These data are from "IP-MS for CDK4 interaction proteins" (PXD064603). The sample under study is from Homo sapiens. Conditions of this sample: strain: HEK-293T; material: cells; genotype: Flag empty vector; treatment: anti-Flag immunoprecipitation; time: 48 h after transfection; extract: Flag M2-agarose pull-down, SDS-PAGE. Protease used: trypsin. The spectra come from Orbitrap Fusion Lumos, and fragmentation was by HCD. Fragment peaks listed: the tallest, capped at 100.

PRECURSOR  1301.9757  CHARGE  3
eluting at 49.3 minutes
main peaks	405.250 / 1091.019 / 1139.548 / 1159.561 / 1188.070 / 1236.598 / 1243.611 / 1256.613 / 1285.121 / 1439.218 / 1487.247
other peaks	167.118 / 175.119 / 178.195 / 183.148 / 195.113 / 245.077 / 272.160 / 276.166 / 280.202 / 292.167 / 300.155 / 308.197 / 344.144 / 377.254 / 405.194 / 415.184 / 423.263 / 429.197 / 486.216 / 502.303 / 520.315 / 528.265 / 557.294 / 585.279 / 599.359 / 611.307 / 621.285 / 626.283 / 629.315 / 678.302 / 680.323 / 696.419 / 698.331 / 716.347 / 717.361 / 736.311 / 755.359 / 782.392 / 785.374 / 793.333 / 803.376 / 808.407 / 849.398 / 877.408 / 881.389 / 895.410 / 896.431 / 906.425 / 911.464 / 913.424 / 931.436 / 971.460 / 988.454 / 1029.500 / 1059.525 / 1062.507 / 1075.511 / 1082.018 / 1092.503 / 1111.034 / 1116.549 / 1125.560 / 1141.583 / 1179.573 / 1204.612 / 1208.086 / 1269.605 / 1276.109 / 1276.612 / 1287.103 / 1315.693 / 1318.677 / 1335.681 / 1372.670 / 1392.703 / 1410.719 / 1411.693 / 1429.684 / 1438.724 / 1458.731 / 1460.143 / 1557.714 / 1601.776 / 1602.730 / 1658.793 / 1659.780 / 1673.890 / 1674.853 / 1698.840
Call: ALDEVTSSQPPPLPPPPPPAQETQE(cam)PSPILDSEETR
Probability: 0.70
Observed mass: 3902.905 Da
Fragment annotation: b2-18 167.118 | y1 175.119 | internal PP 195.113 | internal DE 245.077 | a3 272.160 | y2 276.166 | internal PPP 292.167 | b3 300.155 | internal PPL 308.197 | internal DEV 344.144 | internal PPPL 405.250 | b4 429.197 | internal PPPLP 502.303 | b5 528.265 | internal PPPLPP 599.359 | b6-18 611.307 | y5 621.285 | b6 629.315 | b7-18 698.331 | b7 716.347 | y6 736.311 | b8-18 785.374 | b8 803.376 | y7 849.398 | b9-18 913.424 | b9 931.436 | y9 1059.525 | y19-18(2+) 1082.018 | y19(2+) 1091.019 | y20(2+) 1139.548 | y21-17(2+) 1179.573 | y21(2+) 1188.070 | y22(2+) 1236.598 | y11 1243.611 | y23-18(2+) 1276.109 | y23-17(2+) 1276.612 | y23(2+) 1285.121 | b13 1335.681 | y12 1429.684 | y26(2+) 1438.724 | y26(2+) 13C 1439.218 | y27(2+) 1487.247 | y14 1658.793